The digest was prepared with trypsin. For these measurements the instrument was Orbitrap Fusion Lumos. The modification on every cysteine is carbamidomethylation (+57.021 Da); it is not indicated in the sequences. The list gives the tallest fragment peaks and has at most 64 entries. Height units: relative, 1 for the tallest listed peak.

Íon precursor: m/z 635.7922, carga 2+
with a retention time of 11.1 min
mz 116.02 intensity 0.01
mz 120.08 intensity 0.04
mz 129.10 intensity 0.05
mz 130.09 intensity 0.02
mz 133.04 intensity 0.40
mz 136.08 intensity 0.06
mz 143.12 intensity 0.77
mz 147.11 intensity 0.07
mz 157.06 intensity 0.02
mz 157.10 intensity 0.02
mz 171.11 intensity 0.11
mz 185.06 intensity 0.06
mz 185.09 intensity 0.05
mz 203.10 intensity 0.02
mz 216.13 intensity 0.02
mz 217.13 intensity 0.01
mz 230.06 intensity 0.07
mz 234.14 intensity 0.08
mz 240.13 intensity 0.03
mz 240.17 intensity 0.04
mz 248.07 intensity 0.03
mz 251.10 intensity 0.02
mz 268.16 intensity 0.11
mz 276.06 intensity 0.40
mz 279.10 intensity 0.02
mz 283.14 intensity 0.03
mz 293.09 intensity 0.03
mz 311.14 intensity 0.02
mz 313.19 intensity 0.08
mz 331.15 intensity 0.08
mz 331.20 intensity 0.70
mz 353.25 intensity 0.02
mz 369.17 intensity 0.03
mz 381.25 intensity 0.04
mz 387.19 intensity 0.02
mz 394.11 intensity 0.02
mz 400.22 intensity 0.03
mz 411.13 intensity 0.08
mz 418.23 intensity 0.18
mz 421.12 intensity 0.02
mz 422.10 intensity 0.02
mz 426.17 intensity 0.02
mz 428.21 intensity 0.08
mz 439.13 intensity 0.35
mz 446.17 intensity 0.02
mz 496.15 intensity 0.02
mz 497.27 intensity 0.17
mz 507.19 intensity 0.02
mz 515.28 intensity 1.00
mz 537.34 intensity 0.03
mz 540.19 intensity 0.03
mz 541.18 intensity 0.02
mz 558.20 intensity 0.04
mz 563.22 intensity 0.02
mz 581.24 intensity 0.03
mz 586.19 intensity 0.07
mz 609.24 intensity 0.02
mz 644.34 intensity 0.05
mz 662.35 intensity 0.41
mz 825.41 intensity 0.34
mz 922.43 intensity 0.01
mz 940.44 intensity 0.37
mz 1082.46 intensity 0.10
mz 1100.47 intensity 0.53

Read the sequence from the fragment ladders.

With a charge of 2+, the precursor at m/z 635.7922 amounts to 1269.570 Da as a neutral molecule.

The y series is read from the C-terminus and starts from water plus a proton (19.018):
y1 147.11: +128.09 = K
y2 234.14: +87.03 = S
y3 331.20: +97.06 = P
y4 418.23: +87.03 = S
y5 515.28: +97.05 = P
y6 662.35: +147.07 = F
y7 825.41: +163.06 = Y
y8 940.44: +115.03 = D
y9 1100.47: +160.03 = C(+57.02)
Going from the last y ion to the whole peptide (MH+): 170.11 = a gap consistent with A + V, or G + L/I

The b ladder begins at 1.007 (a proton) and is read from the N-terminus:
b2 171.11: +170.10 = a gap consistent with A + V, or G + L/I
b4 446.17: +275.06 = a gap consistent with C(+57.02) + D
b5 609.24: +163.07 = Y

The steps fix {170.10}CDYFPSPSK, where a mass stands for residues that they leave open.

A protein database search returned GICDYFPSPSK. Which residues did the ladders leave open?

170.10 = GI (calculated 170.106)
The whole peptide comes to 1269.570 Da, against 1269.570 measured.

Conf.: secure, 99%
Annotation:
ion	m/z
y(5)	515.28
a(2)	143.12
y(3)	331.20
y(9)	1100.47
y(6)	662.35
immonium C(cam)	133.04
int(CD)	276.06
y(8)	940.44
int(CDY)	439.13
y(7)	825.41
y(4)	418.23
y(5)-H2O	497.27
b(2)	171.11
y(9)-H2O	1082.46
y(3)-H2O	313.19
y(2)	234.14
y(1)	147.11
int(CDYF)	586.19
immonium Y	136.08
int(PS)	185.09
y(6)-H2O	644.34
y(1)-H2O	129.10
immonium F	120.08
int(CD-CO)	248.07
int(PSPS)	369.17
y(4)-H2O	400.22
a(5)	581.24
int(YF-CO)	283.14
int(DY)	279.10
b(4)	446.17
int(DYF)	426.17
int(YF)	311.14
y(1)-NH3	130.09
int(PS-CO)	157.10
y(2)-H2O	216.13
int(DY-CO)	251.10
b(5)	609.24
y(8)-H2O	922.43